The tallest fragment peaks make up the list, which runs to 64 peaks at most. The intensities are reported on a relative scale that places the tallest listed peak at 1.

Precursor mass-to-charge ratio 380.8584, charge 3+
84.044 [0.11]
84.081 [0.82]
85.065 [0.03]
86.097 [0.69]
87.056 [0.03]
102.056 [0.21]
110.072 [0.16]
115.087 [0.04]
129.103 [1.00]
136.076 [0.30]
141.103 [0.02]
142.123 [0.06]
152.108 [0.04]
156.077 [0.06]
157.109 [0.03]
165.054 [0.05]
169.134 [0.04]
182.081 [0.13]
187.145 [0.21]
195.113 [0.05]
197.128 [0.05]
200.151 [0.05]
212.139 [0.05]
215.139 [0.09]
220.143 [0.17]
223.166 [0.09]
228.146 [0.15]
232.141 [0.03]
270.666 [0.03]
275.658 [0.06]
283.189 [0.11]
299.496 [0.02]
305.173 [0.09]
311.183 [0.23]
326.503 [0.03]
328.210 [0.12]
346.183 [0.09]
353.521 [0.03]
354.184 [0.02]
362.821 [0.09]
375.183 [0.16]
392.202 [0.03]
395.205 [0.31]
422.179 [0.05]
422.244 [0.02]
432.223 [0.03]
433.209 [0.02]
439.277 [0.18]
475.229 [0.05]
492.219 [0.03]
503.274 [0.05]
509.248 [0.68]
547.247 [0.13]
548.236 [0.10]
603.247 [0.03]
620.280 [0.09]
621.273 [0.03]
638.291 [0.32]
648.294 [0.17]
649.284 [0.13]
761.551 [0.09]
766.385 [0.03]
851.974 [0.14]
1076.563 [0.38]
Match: RAM(ox)KENGRY 99%
Mods: oxidation on M3 | Formula: C46H77N17O15S | Species: Homo sapiens | Measured neutral mass: 1139.553 Da
Explained peaks:
ion	m/z
immonium K-NH3	84.08
y4	509.25
y5	638.29
y3	395.21
immonium Y	136.08
b3-CH4SO	311.18
immonium E	102.06
b4-CH4SO	439.28
b3	375.18
b2	228.15
y1	182.08
immonium E-H2O	84.04
y5-H2O	620.28
a2	200.15
b4	503.27
y6	766.39
immonium N	87.06
y4-NH3	492.22

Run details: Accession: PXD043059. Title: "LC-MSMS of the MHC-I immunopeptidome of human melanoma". The sample under study is from Homo sapiens. The experiment did not involve protease digestion of the sample. Acquisition instrument: orbitrap.